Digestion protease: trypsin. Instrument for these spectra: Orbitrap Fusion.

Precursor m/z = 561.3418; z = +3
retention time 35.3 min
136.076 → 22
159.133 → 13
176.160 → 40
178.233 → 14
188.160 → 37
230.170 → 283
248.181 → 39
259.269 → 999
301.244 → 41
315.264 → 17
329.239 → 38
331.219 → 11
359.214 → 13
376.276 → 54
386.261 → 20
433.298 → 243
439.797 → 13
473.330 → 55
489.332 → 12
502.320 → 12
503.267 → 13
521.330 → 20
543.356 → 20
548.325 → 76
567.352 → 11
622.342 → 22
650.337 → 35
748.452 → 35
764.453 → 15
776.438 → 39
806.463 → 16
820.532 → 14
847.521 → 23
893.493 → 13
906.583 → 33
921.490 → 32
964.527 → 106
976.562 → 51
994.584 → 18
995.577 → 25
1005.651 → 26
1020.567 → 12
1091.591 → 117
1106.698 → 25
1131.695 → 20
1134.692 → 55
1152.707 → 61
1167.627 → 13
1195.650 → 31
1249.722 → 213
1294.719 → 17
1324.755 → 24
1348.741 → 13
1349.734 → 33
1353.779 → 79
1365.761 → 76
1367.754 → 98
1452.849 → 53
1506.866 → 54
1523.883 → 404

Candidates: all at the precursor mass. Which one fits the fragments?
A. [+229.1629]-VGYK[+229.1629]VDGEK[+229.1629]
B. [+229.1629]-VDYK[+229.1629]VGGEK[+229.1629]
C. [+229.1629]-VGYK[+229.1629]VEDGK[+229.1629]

Option C. Matched b and y ions per candidate: 8 for A, 3 for B and 12 for C.

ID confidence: very high
Ions assigned:
376.276	y1 +K[+229.1629]
433.298	y2 +G
548.325	y3 +D
776.438	y5 +VE
567.352	y6++ +K[+229.1629]
1353.779	y8 +GY
329.239	b1 +[+229.1629]-V
386.261	b2 +G
906.583	b4 +YK[+229.1629]
1005.651	b5 +V
1134.692	b6 +E
1249.722	b7 +D
301.244	a1
521.330	a3
1106.698	a6
136.076	Imm-Y
230.170	cleaved tag